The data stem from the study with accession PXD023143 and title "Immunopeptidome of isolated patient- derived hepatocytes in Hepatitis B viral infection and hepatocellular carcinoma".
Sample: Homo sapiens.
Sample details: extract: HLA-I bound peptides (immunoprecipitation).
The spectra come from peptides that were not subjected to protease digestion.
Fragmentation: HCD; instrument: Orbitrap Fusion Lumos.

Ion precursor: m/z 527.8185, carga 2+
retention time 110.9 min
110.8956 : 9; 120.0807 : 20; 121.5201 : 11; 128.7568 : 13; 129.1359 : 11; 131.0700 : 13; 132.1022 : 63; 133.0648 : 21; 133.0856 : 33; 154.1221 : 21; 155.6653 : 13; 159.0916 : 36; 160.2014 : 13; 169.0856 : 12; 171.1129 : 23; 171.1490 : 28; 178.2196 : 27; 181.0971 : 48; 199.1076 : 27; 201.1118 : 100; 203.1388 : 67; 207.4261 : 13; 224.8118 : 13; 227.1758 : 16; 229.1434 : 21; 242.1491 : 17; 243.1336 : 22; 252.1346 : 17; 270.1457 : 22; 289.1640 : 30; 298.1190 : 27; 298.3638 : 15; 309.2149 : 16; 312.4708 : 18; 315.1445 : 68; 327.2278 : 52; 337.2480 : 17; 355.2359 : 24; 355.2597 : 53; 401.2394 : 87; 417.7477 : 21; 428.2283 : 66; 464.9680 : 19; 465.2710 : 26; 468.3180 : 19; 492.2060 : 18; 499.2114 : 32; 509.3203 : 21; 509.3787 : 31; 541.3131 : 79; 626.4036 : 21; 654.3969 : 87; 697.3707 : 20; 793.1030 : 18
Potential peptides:
  WQLLLPTAL	almost certain, 99%
Modifications: none
Elemental formula: C52H83N11O12
Calculated monoisotopic mass: 1053.6223 Da
Mass error: +0.2 ppm
Cleavages seen: 6 of 8
Measured neutral mass: 1053.622 Da
Explained peaks:
401.2394 → y_4+
654.3969 → b_5+
541.3131 → b_4+
315.1445 → b_2+
203.1388 → y_2+
428.2283 → b_3+
132.1022 → y_1+
159.0916 → imm W
298.1190 → b_2-NH3+
355.2359 → internal QLL
270.1457 → internal PTA
626.4036 → a_5+
468.3180 → internal QLLL
252.1346 → internal PTA-H2O